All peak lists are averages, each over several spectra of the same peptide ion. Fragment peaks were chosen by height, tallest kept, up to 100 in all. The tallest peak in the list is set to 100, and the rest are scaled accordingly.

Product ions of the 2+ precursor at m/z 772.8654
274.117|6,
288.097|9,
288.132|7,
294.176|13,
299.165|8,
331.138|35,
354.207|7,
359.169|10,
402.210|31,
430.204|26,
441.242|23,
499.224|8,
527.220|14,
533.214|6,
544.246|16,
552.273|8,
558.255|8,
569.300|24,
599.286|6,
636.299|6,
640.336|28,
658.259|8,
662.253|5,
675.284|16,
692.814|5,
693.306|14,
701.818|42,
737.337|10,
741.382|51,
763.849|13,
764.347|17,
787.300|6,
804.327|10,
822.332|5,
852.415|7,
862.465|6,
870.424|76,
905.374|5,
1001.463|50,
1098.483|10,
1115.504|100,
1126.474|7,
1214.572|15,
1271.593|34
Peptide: AAMGVNMETAQFFK
Conf.: secure
Modifications: none | Share of listed intensity explained: 92% | Residues the ladder does not order: F13-K14
Ion assignments:
- b3, 274.117
- MGV internal, 288.132
- y2, 294.176
- b4, 331.138
- AMGV internal, 359.169
- a5, 402.210
- b5, 430.204
- y3, 441.242
- b6-NH3, 527.220
- b6, 544.246
- y4-NH3, 552.273
- y9²⁺, 558.255
- y4, 569.300
- y11²⁺, 636.299
- y5, 640.336
- b7-NH3, 658.259
- b7, 675.284
- y12-H2O²⁺, 692.814
- y12-NH3²⁺, 693.306
- y12²⁺, 701.818
- y13²⁺, 737.337
- y6, 741.382
- parent-H2O²⁺, 763.849
- parent-NH3²⁺, 764.347
- b8-NH3, 787.300
- b8, 804.327
- y7-H2O, 852.415
- y7, 870.424
- b9, 905.374
- y8, 1001.463
- y9-NH3, 1098.483
- y9, 1115.504
- y10, 1214.572
- y11, 1271.593

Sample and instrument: The biological material was derived from Zea mays. The fragments were produced by CID.